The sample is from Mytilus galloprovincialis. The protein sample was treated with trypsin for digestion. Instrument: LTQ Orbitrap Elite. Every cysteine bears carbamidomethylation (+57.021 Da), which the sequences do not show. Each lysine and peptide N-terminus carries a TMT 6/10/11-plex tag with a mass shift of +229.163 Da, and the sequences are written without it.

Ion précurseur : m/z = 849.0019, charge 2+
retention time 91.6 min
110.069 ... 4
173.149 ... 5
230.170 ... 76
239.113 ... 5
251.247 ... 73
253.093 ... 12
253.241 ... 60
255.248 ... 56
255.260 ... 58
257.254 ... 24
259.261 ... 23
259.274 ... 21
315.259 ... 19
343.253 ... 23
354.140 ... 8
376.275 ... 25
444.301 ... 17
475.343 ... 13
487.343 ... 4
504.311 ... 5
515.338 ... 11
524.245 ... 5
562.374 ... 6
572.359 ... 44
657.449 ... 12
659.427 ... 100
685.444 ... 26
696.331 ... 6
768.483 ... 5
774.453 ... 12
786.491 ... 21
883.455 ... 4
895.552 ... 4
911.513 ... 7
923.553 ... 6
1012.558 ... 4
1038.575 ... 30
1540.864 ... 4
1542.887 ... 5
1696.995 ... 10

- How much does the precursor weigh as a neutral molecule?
  It is 1695.989 Da, since (m/z − 1.00728) × 2 gives that value.

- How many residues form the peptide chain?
  12 residues.

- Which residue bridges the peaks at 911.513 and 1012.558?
  The difference is 101.045, which corresponds to threonine (T), residue mass 101.048.

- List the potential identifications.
  LTAGITHDPSVK [almost certain, 99%]

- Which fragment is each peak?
  110.069 → imm(H)
230.170 → tag ion
239.113 → internal-TH
253.093 → internal-HD
315.259 → a1
343.253 → b1
354.140 → internal-THD
376.275 → y1
444.301 → b2
475.343 → y2
487.343 → a3
515.338 → b3
562.374 → y3
572.359 → b4
657.449 → a5
659.427 → y4
685.444 → b5
768.483 → b6-H2O
774.453 → y5
786.491 → b6
895.552 → a7
911.513 → y6
923.553 → b7
1012.558 → y7
1038.575 → b8
1696.995 → precursor

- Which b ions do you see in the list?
  b1, b2, b3, b4, b5, b6, b7 and b8.

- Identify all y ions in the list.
  y1, y2, y3, y4, y5, y6 and y7.